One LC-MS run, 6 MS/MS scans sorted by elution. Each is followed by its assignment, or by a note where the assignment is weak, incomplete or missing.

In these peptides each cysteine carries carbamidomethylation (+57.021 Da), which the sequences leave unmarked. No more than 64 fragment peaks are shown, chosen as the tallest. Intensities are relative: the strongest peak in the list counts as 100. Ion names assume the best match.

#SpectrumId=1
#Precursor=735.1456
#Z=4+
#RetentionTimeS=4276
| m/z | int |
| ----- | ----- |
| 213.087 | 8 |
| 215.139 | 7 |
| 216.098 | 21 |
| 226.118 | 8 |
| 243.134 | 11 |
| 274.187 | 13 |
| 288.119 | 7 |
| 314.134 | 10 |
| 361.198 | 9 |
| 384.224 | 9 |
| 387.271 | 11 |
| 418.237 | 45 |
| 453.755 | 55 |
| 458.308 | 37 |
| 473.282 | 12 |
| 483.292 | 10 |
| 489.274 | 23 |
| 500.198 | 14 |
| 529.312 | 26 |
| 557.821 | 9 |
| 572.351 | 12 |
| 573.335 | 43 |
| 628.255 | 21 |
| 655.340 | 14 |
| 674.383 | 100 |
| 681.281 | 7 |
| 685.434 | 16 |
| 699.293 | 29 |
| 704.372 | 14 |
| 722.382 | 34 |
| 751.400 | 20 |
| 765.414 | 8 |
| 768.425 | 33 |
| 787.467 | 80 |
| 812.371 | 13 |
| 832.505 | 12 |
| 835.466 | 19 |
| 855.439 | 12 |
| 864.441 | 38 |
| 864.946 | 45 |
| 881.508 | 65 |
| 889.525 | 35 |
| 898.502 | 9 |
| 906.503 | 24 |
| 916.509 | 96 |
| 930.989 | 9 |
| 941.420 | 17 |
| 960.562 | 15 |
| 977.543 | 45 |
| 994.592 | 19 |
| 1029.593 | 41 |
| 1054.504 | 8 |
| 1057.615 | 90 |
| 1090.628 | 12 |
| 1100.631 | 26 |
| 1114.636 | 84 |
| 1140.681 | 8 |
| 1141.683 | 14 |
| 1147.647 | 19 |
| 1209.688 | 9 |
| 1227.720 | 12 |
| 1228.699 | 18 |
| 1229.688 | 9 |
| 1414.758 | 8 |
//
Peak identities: 213.087 = internal-PD, 215.139 = internal-IT, 216.098 = internal-SQ, 226.118 = internal-QP, 243.134 = internal-LE, 274.187 = y2, 288.119 = internal-TGE, 314.134 = internal-PDT, 384.224 = b4, 387.271 = y3, 458.308 = y4, 483.292 = b5, 500.198 = internal-PDTGE, 573.335 = y5, 628.255 = internal-PDTGEQ, 655.340 = b7, 674.383 = y6, 751.400 = b8-NH3, 768.425 = b8, 787.467 = y7, 855.439 = y16-H2O++, 864.441 = y16++, 864.946 = y16++ M+1, 881.508 = b9, 898.502 = y8-H2O, 916.509 = y8, 994.592 = b10, 1029.593 = y9, 1100.631 = y10, 1209.688 = b12, 1228.699 = y11, 1414.758 = y13
Top hit: LGVNVGDLLISQPDTGEQALEITDALVR as its M+1 isotope
Posterior probability: 0.95
Modified residues: none
Explained intensity: 54%
Source protein: Protein RecA (recA, Q0KE78)
Organism: Cupriavidus necator
Order taken from the database: L1-N4, G6-D7, S11-Q12, P13-T15, G16-E17, V27-R28

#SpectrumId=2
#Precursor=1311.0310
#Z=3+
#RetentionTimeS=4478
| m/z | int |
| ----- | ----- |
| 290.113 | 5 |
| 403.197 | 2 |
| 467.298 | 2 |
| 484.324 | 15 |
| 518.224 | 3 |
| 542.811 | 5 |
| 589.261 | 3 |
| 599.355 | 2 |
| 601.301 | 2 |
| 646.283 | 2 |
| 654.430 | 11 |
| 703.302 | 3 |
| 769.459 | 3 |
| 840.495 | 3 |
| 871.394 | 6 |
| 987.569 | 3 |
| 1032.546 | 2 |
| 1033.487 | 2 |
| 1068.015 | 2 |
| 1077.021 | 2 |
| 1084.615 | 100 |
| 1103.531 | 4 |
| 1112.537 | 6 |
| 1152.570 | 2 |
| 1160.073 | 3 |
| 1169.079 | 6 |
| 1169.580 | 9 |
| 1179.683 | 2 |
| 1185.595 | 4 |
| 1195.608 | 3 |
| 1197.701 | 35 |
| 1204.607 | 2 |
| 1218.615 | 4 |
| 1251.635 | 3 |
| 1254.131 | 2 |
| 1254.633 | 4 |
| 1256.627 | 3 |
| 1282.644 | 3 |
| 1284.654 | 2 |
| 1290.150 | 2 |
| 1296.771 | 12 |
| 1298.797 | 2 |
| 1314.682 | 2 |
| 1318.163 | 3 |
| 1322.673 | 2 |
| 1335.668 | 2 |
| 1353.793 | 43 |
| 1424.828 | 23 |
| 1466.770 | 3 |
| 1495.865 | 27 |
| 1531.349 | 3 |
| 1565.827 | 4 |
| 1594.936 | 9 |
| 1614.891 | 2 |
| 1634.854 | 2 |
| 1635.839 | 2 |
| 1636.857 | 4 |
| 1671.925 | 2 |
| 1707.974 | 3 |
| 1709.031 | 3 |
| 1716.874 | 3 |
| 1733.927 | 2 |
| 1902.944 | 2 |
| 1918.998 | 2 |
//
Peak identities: 290.113 = b2, 403.197 = b3, 467.298 = y4-NH3, 484.324 = y4, 518.224 = b4, 542.811 = y10++, 589.261 = b5, 599.355 = y11++, 601.301 = internal-PFADAV, 646.283 = b6, 654.430 = y6, 703.302 = b7, 769.459 = y7, 840.495 = y8, 871.394 = b9, 987.569 = y9, 1068.015 = b22-H2O++, 1077.021 = b22++, 1084.615 = y10, 1103.531 = b23-H2O++, 1112.537 = b23++, 1152.570 = b12, 1160.073 = b24-H2O++, 1169.079 = b24++, 1169.580 = b24++ M+1, 1179.683 = y11-H2O, 1197.701 = y11, 1218.615 = b25++, 1251.635 = b13, 1254.131 = b26++, 1254.633 = b26++ M+1, 1296.771 = y12, 1318.163 = b28++, 1322.673 = b14, 1353.793 = y13, 1424.828 = y14, 1495.865 = y15, 1594.936 = y16, 1614.891 = y33++, 1671.925 = y35++, 1716.874 = b18, 1902.944 = b20
Top hit: AW[+31.9898]LDAGGPAPALVAGHSLGEYSALVAAGVIPFADAVPLVR
Posterior probability: 0.90
Modified residues: dioxidation on W2
Explained intensity: 87%
Source protein: Malonyl CoA-acyl carrier protein transacylase (fabD, Q0K8M0)
Organism: Cupriavidus necator
Order taken from the database: A1-W2, P8-A9, P10-L12, G15-L18, G19-E20, Y21-S22, A35-V36, P37-R40

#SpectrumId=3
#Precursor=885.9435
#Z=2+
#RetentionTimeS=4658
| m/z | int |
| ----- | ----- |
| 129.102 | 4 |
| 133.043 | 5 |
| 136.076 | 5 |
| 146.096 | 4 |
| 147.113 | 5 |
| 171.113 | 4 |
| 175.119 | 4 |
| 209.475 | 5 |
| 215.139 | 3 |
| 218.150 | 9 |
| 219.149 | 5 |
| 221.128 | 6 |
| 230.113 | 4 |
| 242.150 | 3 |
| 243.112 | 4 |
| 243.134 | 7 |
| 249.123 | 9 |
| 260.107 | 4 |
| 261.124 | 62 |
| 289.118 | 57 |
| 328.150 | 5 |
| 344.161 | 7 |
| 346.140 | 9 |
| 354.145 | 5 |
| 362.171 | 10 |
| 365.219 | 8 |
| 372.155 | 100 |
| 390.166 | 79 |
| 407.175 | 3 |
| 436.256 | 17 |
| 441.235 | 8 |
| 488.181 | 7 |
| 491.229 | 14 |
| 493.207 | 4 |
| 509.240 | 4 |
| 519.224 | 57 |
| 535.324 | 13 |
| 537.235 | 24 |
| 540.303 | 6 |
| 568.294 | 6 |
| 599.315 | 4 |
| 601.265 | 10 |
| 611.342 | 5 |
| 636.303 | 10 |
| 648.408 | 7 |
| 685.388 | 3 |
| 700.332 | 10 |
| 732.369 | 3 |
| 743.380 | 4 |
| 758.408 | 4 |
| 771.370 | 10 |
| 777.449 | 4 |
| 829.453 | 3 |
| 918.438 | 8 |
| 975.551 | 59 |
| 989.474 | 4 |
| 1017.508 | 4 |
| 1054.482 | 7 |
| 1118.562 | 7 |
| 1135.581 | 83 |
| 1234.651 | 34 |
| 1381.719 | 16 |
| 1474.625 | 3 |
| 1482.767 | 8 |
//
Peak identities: 129.102 = y1-H2O, 133.043 = imm C(cam), 147.113 = y1, 171.113 = internal-VA, 215.139 = internal-EI-CO, 218.150 = y2, 221.128 = internal-FT-CO, 243.134 = internal-EI, 249.123 = internal-FT, 260.107 = internal-VC, 261.124 = a2, 289.118 = b2, 328.150 = internal-PTE, 362.171 = a3, 365.219 = y3, 372.155 = b3-H2O, 390.166 = b3, 407.175 = internal-FVC, 436.256 = y4, 441.235 = internal-PTEI, 488.181 = internal-CPTE, 509.240 = a4, 519.224 = b4-H2O, 535.324 = y5, 537.235 = b4, 540.303 = internal-PTEIV, 568.294 = y10++, 611.342 = internal-PTEIVA, 636.303 = b5, 648.408 = y6, 777.449 = y7, 975.551 = y9, 1118.562 = y10-NH3, 1135.581 = y10, 1234.651 = y11, 1381.719 = y12, 1482.767 = y13
Top hit: [+26.0157]-DFTFVCPTEIVAFAK
Posterior probability: 0.85
Alternatives: another sequence or form (0.15)
Modified residues: an acetaldehyde adduct on the N-terminus
Explained intensity: 83%
Source protein: Alkyl hydroperoxide reductase C (H16_A1460, Q0KBM6)
Organism: Cupriavidus necator
Order taken from the database: D1-F2, P7-T8

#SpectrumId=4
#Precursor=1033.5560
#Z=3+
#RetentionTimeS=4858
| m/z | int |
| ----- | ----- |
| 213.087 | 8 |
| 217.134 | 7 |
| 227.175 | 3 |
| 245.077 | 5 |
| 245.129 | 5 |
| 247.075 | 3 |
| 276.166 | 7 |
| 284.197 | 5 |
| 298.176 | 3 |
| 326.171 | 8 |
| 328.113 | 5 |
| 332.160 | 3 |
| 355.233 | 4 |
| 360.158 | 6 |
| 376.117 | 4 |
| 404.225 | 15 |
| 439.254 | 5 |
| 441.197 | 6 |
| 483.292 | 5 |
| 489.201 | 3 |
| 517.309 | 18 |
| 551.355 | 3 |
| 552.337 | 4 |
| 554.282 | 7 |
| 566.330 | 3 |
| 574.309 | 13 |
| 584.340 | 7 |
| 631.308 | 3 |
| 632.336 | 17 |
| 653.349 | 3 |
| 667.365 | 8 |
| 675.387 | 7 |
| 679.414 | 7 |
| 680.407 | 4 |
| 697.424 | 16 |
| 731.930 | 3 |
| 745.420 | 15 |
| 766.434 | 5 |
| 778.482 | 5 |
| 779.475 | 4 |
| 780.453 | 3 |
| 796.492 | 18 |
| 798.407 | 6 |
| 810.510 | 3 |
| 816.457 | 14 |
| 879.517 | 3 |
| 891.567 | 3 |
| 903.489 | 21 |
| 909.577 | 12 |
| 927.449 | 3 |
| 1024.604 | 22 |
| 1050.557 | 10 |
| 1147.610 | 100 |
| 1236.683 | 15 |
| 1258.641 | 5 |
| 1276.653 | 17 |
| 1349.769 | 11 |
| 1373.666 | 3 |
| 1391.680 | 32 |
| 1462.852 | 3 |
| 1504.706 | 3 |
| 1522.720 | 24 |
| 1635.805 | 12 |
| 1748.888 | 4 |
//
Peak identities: 213.087 = internal-DP, 217.134 = internal-PF-CO, 227.175 = internal-II, 245.077 = internal-DE, 245.129 = internal-PF, 247.075 = internal-MD, 276.166 = y2, 284.197 = b3, 326.171 = internal-LDP, 328.113 = internal-DPD, 332.160 = internal-PFS, 355.233 = b4, 360.158 = internal-LMD, 376.117 = internal-MDE, 404.225 = y3, 439.254 = internal-PDII, 441.197 = internal-LDPD, 483.292 = b5, 489.201 = internal-LMDE, 517.309 = y4, 552.337 = internal-PDIIL, 566.330 = b6-H2O, 574.309 = y10++, 584.340 = b6, 631.308 = internal-PFSALD, 632.336 = y5, 679.414 = b7-H2O, 697.424 = b7, 745.420 = y6, 778.482 = b8-H2O, 796.492 = b8, 816.457 = y7, 891.567 = b9-H2O, 903.489 = y8, 909.577 = b9, 1024.604 = b10, 1050.557 = y9, 1147.610 = y10, 1236.683 = b12, 1258.641 = y11-H2O, 1276.653 = y11, 1349.769 = b13, 1373.666 = y12-H2O, 1391.680 = y12, 1462.852 = b14, 1504.706 = y13-H2O, 1522.720 = y13, 1635.805 = y14, 1748.888 = y15
Top hit: VALAQTLVLDPDIILMDEPFSALDIQTR as its M+1 isotope
Posterior probability: 0.99
Modified residues: none
Explained intensity: 89%
Source protein: ABC transporter ATP-binding protein (H16_A2382, Q0K944)
Organism: Cupriavidus necator
Order taken from the database: V1-L3, P11-D12, T27-R28

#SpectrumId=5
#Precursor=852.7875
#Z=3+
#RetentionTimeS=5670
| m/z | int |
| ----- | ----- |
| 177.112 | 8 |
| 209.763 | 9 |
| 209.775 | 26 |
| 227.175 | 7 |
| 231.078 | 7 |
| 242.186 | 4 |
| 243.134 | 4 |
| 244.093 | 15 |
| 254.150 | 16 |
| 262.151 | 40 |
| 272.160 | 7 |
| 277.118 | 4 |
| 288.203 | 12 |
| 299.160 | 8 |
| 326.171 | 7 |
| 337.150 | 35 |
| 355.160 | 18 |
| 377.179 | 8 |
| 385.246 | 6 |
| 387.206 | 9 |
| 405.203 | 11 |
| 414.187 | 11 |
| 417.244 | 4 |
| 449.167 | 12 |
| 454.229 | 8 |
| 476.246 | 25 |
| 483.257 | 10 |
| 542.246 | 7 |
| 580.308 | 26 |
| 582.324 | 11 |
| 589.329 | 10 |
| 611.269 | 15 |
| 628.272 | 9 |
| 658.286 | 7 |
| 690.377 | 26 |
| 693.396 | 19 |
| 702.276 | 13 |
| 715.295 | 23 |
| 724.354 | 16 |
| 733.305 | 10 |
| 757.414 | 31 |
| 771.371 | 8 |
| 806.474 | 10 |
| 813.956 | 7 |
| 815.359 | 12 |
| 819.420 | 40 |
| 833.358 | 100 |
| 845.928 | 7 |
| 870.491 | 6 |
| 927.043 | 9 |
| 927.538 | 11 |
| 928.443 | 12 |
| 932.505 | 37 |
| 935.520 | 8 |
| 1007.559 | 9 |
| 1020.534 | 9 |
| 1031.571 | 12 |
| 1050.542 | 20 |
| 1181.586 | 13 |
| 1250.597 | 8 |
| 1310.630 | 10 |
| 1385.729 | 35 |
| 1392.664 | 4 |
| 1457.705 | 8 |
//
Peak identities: 254.150 = b3-H2O, 272.160 = b3, 288.203 = y2, 385.246 = b4, 417.244 = y3, 580.308 = y4, 693.396 = y5, 806.474 = y6, 935.520 = y7, 1050.542 = y8, 1181.586 = y9, 1310.630 = y10, 1457.705 = y11
Top hit: ATVLIETILAAFEMDEILYELR as its M+3 isotope
Posterior probability: 0.90
Modified residues: none
Explained intensity: 17%
Source protein: Malate synthase (aceB, Q0K9K7)
Organism: Cupriavidus necator
Order taken from the database: A1-V3, I5-A11, L21-R22

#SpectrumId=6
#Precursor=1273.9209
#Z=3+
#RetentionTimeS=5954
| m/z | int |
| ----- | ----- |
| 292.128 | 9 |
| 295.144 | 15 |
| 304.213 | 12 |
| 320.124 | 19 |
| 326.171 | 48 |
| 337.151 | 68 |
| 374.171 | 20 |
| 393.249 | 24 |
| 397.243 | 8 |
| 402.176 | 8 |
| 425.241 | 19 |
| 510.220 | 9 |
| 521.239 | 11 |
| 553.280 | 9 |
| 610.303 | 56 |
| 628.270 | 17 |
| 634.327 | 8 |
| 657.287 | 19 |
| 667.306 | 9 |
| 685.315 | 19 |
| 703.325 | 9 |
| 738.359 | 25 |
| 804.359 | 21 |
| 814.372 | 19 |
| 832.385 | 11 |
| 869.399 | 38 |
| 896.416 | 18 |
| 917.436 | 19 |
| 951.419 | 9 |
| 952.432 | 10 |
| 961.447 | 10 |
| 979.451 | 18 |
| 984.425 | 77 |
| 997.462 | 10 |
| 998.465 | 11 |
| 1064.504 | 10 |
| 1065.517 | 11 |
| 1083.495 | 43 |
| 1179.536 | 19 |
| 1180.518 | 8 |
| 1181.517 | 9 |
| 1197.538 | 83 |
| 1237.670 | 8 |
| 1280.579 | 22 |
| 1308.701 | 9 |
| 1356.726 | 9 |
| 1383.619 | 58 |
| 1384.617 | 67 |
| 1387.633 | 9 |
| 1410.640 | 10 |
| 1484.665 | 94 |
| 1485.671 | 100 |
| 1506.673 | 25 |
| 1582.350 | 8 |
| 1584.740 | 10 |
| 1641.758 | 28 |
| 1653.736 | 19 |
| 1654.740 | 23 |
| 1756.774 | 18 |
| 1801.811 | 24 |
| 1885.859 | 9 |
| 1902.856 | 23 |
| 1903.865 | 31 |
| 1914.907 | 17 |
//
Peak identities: none made
Top hit: no confident match

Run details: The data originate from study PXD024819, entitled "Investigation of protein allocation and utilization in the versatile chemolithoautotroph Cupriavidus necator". Organism(s): Cupriavidus necator H16. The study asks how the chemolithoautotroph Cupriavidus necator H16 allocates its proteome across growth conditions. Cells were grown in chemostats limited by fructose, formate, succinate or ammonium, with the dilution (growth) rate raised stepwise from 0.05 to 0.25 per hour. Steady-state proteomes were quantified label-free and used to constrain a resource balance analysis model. Experimental condition: strain: H16 (DSM 428); genome: GCA_000009285.2; material: whole cells; setting: chemostat steady state; medium: minimal medium, ammonium limitation (fructose carbon source); dilution rate: 0.20 per hour. The protease used was trypsin. Spectra were recorded on Q Exactive HF using HCD fragmentation.